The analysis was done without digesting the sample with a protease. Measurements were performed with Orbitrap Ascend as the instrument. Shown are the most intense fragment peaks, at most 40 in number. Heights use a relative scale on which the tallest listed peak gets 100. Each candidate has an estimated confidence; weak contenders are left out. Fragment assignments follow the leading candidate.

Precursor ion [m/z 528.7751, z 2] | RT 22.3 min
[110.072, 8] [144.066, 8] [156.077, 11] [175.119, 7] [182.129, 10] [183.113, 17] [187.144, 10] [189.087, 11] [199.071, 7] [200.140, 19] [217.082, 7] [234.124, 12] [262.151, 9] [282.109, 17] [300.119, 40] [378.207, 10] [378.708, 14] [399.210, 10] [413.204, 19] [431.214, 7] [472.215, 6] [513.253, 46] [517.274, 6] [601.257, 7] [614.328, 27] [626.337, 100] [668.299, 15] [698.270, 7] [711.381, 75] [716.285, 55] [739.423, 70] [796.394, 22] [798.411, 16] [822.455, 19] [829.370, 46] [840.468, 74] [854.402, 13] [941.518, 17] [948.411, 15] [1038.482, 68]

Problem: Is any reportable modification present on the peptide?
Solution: Nope.

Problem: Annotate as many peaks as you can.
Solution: 110.072 [imm. H] | 175.119 [y1] | 189.087 [a2] | 199.071 [b2-H2O] | 217.082 [b2] | 262.151 [y2] | 300.119 [b3-H2O] | 399.210 [y3] | 413.204 [b4-H2O] | 431.214 [b4] | 513.253 [y4] | 626.337 [y5] | 739.423 [y6] | 822.455 [y7-H2O] | 840.468 [y7] | 941.518 [y8]

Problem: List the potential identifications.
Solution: DTTIINHSR - 0.99

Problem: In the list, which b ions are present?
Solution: b2 and b4.

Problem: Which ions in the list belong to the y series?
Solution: y1, y2, y3, y4, y5, y6, y7 and y8.